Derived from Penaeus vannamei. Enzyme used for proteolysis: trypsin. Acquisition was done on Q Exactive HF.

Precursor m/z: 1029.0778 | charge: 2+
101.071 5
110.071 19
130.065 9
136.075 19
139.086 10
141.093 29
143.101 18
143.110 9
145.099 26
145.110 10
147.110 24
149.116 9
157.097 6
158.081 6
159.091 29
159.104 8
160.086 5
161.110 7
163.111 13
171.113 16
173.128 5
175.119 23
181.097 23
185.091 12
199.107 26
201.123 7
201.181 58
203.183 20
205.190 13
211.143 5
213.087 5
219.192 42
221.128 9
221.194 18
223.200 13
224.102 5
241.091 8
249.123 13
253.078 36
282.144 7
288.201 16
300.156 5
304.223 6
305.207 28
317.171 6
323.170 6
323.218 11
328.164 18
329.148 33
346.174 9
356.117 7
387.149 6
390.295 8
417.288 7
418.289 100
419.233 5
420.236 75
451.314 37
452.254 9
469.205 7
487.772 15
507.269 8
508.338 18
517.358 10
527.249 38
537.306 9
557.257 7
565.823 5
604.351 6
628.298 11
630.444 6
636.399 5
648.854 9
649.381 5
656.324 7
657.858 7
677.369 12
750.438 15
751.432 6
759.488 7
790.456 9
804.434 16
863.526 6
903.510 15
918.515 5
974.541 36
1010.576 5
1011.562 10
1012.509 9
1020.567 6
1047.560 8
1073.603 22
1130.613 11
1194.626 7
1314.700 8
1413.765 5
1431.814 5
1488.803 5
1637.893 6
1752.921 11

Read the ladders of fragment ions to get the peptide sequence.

Precursor: m/z 1029.0778; charge: 2+; neutral mass: 2056.141 Da.

Reading the y ions from the C-terminus, with water plus a proton (19.018) as the start:
y1 451.314: +432.296 = K(+304.21)
y2 508.338: +57.024 = G
y3 636.399: +128.061 = Q
y4 750.438: +114.039 = N
y5 863.526: +113.088 = L/I
y6 1010.576: +147.050 = F
y(n) 1637.893: +627.317 = a gap (residues unknown)
Taking the last y ion from MH+ leaves 419.26 = a gap (residues unknown)

b-ion ladder, read starting at the N-terminus, from a single proton (1.007):
b1 420.236: +419.229 = a mass that would fit D, after taking off the terminal +304.21
b2 507.269: +87.033 = S
b4 677.369: +170.100 = perhaps A + V, or G + L/I (order unknown)
b5 790.456: +113.087 = L/I
b6 918.515: +128.059 = Q
b7 1047.560: +129.045 = E
b8 1194.626: +147.066 = F

Together the steps give {419.229}S{170.100}LQEFLNQGK(itraq8), with each open stretch written as its mass. L = Leu or Ile.

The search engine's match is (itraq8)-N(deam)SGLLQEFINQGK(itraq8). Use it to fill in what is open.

419.229 Da is (itraq8)-N(deam), whose residues add up to 419.232.
170.100 Da is GL, whose residues add up to 170.106.
Calculated mass 2056.141 Da; observed 2056.141 Da.

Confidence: almost certain
Annotated peaks: imm(Q) = 101.071, b1 = 420.236, y1 = 451.314, b2 = 507.269, y2 = 508.338, y3 = 636.399, a4 = 649.381, b4 = 677.369, y4 = 750.438, b5 = 790.456, y5 = 863.526, b6 = 918.515, y6 = 1010.576, parent-17(2+) = 1020.567, b7 = 1047.560, b8 = 1194.626, y12 = 1637.893